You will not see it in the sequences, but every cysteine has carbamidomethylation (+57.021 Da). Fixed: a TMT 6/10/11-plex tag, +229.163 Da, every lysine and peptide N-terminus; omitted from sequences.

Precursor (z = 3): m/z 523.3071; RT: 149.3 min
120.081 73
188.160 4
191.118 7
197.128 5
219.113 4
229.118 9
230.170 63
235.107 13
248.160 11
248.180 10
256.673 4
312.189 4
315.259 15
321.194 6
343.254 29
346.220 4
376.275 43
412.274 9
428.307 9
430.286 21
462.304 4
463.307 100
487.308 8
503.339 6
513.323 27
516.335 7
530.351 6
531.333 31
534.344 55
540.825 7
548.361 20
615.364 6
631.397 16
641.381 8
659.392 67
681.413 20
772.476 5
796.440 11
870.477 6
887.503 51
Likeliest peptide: ISTQLDFASK
Confidence in the match: very high, 99%
Modifications: only the fixed ones; Formula: C65[13C]8H120N14[15N]2O21; Intensity explained: 85%; From protein: Nucleoprotein TPR (TPR, P12270); Protein positions: 714-723; Species: Homo sapiens
Fragment assignments:
120.081  immonium F
191.118  int FA-CO
219.113  int FA
229.118  int LD
230.170  cleaved tag
315.259  a1
343.254  b1
376.275  y1
412.274  b2-H2O
430.286  b2
463.307  y2
503.339  a3
513.323  b3-H2O
516.335  y3-H2O
531.333  b3
534.344  y3
631.397  a4
641.381  b4-H2O
659.392  b4
681.413  y4
772.476  b5
796.440  y5
870.477  b6-NH3
887.503  b6

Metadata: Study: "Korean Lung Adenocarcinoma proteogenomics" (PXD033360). This one is from Homo sapiens. Sample conditions: material: lung tissue; clinical group: never-smoker lung adenocarcinoma without EGFR or ALK alteration; extract: tryptic peptides, high-pH reversed-phase fraction, global proteome; fraction: 12. The enzyme used for digestion was trypsin. Acquisition: HCD on Q Exactive.